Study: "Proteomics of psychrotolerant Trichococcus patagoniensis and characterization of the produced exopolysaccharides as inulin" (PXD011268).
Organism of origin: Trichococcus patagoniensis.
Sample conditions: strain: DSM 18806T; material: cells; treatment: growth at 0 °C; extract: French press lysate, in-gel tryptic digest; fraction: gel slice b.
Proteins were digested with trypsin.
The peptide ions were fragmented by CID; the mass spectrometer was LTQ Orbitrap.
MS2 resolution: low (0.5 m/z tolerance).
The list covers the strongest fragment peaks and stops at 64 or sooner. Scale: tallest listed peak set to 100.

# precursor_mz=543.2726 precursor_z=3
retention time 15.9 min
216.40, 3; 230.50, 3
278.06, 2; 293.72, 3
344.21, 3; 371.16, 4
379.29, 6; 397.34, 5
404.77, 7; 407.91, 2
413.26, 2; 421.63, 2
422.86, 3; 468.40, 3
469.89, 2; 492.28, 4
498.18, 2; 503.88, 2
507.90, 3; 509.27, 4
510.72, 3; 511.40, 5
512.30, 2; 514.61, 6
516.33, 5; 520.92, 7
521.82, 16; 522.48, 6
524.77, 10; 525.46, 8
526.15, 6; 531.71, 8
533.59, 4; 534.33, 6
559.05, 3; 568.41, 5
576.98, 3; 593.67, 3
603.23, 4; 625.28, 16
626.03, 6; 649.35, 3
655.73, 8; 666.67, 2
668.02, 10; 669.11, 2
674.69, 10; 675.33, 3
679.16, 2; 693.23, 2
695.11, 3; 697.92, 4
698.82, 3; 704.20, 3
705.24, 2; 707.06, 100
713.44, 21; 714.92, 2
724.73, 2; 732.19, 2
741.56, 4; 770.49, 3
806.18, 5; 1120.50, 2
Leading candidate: SKYIREEDLAEM[+15.9949]K - confident
Modified residues: oxidation on M12
Elemental formula: C69H114N18O25S
Share of listed intensity explained: 36%
Bond coverage: 6 of 12
Source protein: V-type ATP synthase alpha chain (atpA, A0A2T5IRF4)
Location: 559-571
Neutral mass: 1626.796 Da
Residues the ladder does not order: S1-K2, R5-D8, L9-E11
Assigned peaks: b3 379.29 | b4 492.28 | b8^2 511.40 | y10^2 625.28 | b11^2 668.02 | y11^2 707.06 | b12^2 741.56